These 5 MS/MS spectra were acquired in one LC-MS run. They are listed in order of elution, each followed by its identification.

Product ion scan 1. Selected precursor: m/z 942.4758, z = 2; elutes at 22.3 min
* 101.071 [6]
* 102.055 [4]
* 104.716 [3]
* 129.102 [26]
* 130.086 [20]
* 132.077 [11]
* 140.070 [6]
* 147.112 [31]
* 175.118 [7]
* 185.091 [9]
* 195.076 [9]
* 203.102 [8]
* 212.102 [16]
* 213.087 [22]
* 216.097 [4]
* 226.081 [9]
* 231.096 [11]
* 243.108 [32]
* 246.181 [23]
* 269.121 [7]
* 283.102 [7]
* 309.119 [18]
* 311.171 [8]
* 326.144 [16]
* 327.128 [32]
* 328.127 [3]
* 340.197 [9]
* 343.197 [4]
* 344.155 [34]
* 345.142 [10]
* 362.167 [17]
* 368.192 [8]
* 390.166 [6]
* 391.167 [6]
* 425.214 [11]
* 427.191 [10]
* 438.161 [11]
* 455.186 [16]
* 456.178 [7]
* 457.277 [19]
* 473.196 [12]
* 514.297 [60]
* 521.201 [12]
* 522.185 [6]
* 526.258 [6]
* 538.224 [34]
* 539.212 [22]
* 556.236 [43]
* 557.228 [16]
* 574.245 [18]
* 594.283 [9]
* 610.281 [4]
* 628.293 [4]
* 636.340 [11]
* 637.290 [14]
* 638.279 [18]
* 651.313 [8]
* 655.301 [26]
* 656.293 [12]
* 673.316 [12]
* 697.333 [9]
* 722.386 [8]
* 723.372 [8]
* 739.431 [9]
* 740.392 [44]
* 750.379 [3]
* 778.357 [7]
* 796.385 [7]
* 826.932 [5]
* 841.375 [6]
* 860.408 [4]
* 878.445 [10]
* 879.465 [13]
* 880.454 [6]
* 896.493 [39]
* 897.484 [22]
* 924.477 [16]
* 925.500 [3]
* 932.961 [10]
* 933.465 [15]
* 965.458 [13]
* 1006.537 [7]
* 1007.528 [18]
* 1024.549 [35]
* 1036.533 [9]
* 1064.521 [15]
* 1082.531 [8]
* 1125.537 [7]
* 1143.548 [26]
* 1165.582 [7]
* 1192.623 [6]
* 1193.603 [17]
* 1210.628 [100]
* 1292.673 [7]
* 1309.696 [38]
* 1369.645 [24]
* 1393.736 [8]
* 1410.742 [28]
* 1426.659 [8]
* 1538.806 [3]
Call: ETNQTVWQRPEGPNVK at M+1
Probability: 99%
Other candidates: nothing close
Annotated peaks:
101.071: imm. Q
102.055: a1
129.102: y1-H2O
130.086: y1-NH3
147.112: y1
203.102: a2
212.102: internal-PN
213.087: b2-H2O
216.097: internal-TN
231.096: b2
243.108: internal-NQ
246.181: y2
311.171: internal-PNV
326.144: internal-TNQ-H2O
327.128: b3-H2O
343.197: y3-NH3
344.155: internal-TNQ
345.142: b3
368.192: internal-GPNV
455.186: b4-H2O
457.277: y4
473.196: b4
514.297: y5
556.236: b5-H2O
574.245: b5
594.283: internal-PEGPNV
655.301: b6-H2O
656.293: b6-NH3
673.316: b6
722.386: y7-H2O
723.372: y7-NH3
740.392: y7
826.932: y14 2+
841.375: b7-H2O
860.408: b15-NH3 2+
879.465: y8-NH3
896.493: y8
932.961: prec-H2O 2+
933.465: prec-NH3 2+
1006.537: y9-H2O
1007.528: y9-NH3
1024.549: y9
1125.537: b9-H2O
1143.548: b9
1192.623: y10-H2O
1193.603: y10-NH3
1210.628: y10
1292.673: y11-NH3
1309.696: y11
1369.645: b11
1410.742: y12
1426.659: b12
1538.806: y13

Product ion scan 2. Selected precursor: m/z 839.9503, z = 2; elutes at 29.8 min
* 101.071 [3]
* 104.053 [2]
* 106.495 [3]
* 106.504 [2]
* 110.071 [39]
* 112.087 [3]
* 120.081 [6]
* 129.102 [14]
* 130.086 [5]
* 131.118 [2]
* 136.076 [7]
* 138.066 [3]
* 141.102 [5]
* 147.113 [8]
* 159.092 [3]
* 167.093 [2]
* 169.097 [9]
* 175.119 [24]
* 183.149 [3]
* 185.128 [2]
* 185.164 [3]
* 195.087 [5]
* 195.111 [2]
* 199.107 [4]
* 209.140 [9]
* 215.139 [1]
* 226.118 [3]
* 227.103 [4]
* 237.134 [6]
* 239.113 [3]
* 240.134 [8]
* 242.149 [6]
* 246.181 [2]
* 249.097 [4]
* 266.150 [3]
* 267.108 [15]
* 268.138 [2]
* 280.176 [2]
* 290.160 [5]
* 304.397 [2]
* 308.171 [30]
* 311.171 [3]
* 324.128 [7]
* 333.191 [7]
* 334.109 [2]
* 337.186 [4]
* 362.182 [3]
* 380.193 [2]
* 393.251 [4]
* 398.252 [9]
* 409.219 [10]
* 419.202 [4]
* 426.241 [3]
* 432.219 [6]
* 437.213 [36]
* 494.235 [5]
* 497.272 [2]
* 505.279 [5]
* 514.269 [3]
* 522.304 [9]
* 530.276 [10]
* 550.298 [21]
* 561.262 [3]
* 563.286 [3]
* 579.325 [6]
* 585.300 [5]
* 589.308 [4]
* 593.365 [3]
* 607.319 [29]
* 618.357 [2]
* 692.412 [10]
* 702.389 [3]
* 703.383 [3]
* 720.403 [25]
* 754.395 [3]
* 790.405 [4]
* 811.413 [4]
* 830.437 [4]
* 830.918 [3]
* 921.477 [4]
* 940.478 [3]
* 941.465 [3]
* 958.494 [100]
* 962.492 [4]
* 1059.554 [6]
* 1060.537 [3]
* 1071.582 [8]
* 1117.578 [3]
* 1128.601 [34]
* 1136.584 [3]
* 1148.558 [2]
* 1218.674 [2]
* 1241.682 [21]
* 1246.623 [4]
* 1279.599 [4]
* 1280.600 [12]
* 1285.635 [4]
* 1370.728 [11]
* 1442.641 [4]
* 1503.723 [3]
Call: LGHELGIPASQLEASR at M+1
Probability: 99%
Other candidates: nothing close
Annotated peaks:
101.071: imm. Q
110.071: imm. H
112.087: imm. R-NH3
141.102: internal-PA-CO
167.093: internal-GH-CO
169.097: internal-PA
175.119: y1
195.087: internal-GH
239.113: internal-HE-CO
242.149: internal-QL
249.097: internal-HE-H2O
267.108: internal-HE
280.176: a3
290.160: b3-H2O
308.171: b3
324.128: internal-GHE
333.191: y3
362.182: internal-HEL-H2O
380.193: internal-HEL
409.219: a4
419.202: b4-H2O
437.213: b4
497.272: internal-PASQL
522.304: a5
550.298: b5
579.325: a6
589.308: b6-H2O
607.319: b6
692.412: a7
702.389: b7-H2O
720.403: b7
754.395: y14 2+
790.405: y7
830.437: prec-H2O 2+
940.478: y9-H2O
941.465: y9-NH3
958.494: y9
1071.582: y10
1128.601: y11
1241.682: y12
1370.728: y13

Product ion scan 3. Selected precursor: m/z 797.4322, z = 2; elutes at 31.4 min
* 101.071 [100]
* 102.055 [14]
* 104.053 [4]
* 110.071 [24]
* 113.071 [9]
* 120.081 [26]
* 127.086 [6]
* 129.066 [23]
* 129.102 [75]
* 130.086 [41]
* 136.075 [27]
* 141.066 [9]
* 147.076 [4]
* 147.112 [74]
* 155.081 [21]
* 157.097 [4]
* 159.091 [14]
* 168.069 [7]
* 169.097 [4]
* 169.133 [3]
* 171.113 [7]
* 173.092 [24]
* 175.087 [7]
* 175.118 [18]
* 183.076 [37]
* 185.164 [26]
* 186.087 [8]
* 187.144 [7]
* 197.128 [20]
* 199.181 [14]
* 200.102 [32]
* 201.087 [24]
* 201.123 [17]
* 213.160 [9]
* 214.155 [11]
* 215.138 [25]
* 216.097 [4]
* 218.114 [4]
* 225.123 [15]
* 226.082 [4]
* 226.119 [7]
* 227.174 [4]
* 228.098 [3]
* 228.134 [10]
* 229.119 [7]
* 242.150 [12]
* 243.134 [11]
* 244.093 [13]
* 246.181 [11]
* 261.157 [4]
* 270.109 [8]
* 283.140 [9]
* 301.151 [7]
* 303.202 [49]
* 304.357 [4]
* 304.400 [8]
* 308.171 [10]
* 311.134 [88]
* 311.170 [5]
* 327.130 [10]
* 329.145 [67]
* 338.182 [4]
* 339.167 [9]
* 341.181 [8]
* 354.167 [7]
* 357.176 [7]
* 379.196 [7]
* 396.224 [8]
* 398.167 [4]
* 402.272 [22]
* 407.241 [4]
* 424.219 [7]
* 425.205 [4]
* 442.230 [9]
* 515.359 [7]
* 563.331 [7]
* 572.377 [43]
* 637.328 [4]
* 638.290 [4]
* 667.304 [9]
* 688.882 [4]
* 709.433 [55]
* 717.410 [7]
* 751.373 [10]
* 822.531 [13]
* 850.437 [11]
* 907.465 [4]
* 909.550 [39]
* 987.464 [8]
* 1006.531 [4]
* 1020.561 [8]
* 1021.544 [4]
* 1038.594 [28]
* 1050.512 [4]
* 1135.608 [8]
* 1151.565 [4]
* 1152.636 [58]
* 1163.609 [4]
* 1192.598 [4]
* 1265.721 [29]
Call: EAQLNESIHGLVGVK
Probability: 99%
Other candidates: nothing close
Annotated peaks:
101.071: imm. Q
102.055: a1
110.071: imm. H
129.102: y1-H2O
130.086: y1-NH3
147.112: y1
157.097: internal-VG
171.113: internal-GL
173.092: a2
183.076: b2-H2O
185.164: internal-LV-CO
200.102: internal-AQ
201.087: b2
201.123: internal-SI
213.160: internal-LV
214.155: internal-QL-CO
216.097: internal-NE-CO
226.082: internal-NE-H2O
228.134: internal-LN
242.150: internal-QL
244.093: internal-NE
246.181: y2
301.151: a3
303.202: y3
308.171: internal-IHG
311.134: b3-H2O
329.145: b3
338.182: internal-SIH
339.167: internal-LNE-H2O
357.176: internal-LNE
402.272: y4
407.241: internal-HGLV
424.219: b4-H2O
425.205: b4-NH3
442.230: b4
515.359: y5
572.377: y6
637.328: b12-H2O 2+
667.304: b6-H2O
688.882: y13-NH3 2+
709.433: y7
909.550: y9
1038.594: y10
1135.608: y11-NH3
1152.636: y11
1192.598: b11
1265.721: y12

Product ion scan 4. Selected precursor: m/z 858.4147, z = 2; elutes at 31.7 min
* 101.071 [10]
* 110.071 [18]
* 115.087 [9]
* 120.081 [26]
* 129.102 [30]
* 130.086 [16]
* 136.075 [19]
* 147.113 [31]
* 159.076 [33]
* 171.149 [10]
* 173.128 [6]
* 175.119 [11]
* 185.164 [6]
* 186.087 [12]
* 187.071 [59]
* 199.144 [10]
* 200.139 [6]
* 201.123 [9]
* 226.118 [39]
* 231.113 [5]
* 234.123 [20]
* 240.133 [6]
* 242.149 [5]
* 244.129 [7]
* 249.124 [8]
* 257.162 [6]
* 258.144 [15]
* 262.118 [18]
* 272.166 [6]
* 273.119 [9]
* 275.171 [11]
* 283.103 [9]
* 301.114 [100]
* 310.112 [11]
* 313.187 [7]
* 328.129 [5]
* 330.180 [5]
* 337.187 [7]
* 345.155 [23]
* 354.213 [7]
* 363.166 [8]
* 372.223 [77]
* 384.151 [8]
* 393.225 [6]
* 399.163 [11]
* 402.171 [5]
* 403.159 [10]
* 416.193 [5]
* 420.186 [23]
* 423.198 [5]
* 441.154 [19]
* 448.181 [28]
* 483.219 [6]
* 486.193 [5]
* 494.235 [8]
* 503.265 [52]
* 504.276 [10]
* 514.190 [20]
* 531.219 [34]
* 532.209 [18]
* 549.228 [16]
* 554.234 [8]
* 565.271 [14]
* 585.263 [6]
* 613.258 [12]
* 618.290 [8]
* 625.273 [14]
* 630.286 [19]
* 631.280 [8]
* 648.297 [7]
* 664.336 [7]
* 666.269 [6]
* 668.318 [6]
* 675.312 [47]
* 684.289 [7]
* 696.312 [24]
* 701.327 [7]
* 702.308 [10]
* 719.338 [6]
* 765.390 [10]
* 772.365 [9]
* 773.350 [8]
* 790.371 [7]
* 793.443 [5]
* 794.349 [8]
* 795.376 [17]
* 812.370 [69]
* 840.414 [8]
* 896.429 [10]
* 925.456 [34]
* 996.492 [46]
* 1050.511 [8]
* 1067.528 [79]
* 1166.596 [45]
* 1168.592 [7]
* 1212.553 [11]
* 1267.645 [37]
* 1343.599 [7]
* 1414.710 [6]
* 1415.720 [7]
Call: DANFTVAAIHGDMPQK at M+1
Probability: 99%
Other candidates: nothing close
Annotated peaks:
101.071: imm. Q
110.071: imm. H
120.081: imm. F
129.102: y1-H2O
130.086: y1-NH3
147.113: y1
159.076: a2
173.128: internal-TV-CO
186.087: internal-AN
187.071: b2
201.123: internal-TV
226.118: internal-PQ
231.113: internal-FT-H2O
234.123: internal-NF-CO
242.149: internal-VAA
249.124: internal-FT
257.162: y2-H2O
258.144: y2-NH3
262.118: internal-NF
273.119: a3
275.171: y2
283.103: b3-H2O
301.114: b3
310.112: internal-HGD
345.155: internal-NFT-H2O
354.213: y3-H2O
363.166: internal-NFT
372.223: y3
393.225: internal-AAIH
420.186: a4
423.198: internal-IHGD
441.154: internal-HGDM
448.181: b4
503.265: y4
531.219: b5-H2O
549.228: b5
618.290: y5
630.286: b6-H2O
648.297: b6
675.312: y6
701.327: b7-H2O
702.308: b7-NH3
719.338: b7
772.365: b8-H2O
773.350: b8-NH3
790.371: b8
812.370: y7
925.456: y8
996.492: y9
1067.528: y10
1166.596: y11
1212.553: b12
1267.645: y12
1343.599: b13
1414.710: y13
1415.720: y13 13C

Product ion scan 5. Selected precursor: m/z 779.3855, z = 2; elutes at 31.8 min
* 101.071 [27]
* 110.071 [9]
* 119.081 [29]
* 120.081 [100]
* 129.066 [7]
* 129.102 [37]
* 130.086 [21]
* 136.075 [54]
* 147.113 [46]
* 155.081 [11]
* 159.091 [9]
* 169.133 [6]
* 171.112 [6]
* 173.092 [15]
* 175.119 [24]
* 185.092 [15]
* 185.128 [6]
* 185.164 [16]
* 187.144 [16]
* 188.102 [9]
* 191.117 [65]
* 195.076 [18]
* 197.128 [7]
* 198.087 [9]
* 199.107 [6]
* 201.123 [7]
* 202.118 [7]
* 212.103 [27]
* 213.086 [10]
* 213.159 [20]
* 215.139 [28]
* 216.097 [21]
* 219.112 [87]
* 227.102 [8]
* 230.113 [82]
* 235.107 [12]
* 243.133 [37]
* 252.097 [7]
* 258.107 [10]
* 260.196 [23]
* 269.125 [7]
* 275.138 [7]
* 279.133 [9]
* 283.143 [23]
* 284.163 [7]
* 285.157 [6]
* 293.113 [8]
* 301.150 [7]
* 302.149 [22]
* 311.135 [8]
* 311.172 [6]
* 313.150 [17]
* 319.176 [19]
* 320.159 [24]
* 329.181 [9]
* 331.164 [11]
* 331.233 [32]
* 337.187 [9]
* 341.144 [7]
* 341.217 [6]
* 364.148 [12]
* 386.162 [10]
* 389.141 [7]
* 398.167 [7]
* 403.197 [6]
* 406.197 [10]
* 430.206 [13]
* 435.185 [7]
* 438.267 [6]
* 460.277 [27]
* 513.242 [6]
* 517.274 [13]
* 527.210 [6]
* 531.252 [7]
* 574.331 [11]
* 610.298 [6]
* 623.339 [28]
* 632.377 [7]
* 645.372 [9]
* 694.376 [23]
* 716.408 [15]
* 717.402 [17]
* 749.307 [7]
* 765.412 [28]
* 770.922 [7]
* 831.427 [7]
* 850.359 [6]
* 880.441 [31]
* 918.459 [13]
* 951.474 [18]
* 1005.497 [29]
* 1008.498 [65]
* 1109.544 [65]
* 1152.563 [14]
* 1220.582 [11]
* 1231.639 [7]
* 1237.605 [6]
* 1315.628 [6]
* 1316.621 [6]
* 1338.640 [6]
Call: FATQTGADAAYEALK at M+1
Probability: 99%
Other candidates: nothing close
Annotated peaks:
101.071: imm. Q
120.081: imm. F
129.066: internal-GA
129.102: y1-H2O
130.086: y1-NH3
136.075: imm. Y
147.113: y1
155.081: internal-AT-H2O
173.092: internal-AT
185.128: internal-AL
191.117: a2
202.118: internal-TQ-CO
212.103: internal-TQ-H2O
219.112: b2
230.113: internal-TQ
235.107: internal-AY
258.107: internal-ADA
260.196: y2
293.113: internal-YE
301.150: internal-ATQ
302.149: b3-H2O
320.159: b3
331.233: y3
364.148: internal-AYE
430.206: b4-H2O
435.185: internal-AAYE
460.277: y4
531.252: b5-H2O
610.298: y12-H2O 2+
623.339: y5
694.376: y6
765.412: y7
880.441: y8
951.474: y9
1008.498: y10
1109.544: y11
1220.582: y12-NH3
1237.605: y12
1338.640: y13

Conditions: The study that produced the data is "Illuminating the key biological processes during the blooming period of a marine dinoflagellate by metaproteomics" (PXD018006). The sample analysed here came from Prorocentrum donghaiense. Conditions of this sample: material: cells (field phytoplankton); setting: coastal sea, dinoflagellate bloom area; extract: tryptic peptides, high-pH reversed-phase fraction. Digestion enzyme: trypsin. Spectra were recorded on Q Exactive HF using HCD fragmentation.